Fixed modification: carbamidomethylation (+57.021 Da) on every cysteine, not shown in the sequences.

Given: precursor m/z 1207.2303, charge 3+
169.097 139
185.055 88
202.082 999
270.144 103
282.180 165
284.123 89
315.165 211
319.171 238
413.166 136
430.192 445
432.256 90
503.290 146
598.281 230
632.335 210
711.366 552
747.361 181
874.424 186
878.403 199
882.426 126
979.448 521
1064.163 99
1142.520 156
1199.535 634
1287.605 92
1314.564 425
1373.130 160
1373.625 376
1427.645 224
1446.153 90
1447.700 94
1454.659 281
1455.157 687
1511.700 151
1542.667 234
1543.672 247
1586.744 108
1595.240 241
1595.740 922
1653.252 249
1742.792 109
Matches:
* SNLDPAIYGDQ[+0.9840]SSKITADSLDLDGYTMDEALGSR (more likely than not, 75%)
* SNLDPAIYGDQSSKITADSLDLDGYTMDEALGSR isolated at M+1 (less likely, 10%)
Identified fragments, assuming the first: 169.10 internal PA, 185.06 b2-NH3, 202.08 b2, 282.18 internal PAI, 284.12 internal DPA, 315.17 b3, 319.17 y3, 413.17 b4-NH3, 430.19 b4, 432.26 y4, 503.29 y5, 598.28 b6, 632.34 y6, 711.37 b7, 747.36 y7, 874.42 b8, 878.40 y8, 979.45 y9, 1142.52 y10, 1199.54 y11, 1287.61 y24(2+), 1314.56 y12, 1373.63 y26(2+), 1427.65 y13, 1446.15 y27-H2O(2+), 1455.16 y27(2+), 1511.70 y28(2+), 1542.67 y14, 1543.67 y14 13C, 1586.74 y30-H2O(2+), 1595.74 y30(2+), 1653.25 y31(2+), 1742.79 y16

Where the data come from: Sample details: material: tempeh; extract: SDS lysate, S-Trap tryptic peptides. Digest: trypsin. The fragmentation method was HCD, and the measurements were made on Orbitrap Exploris 480.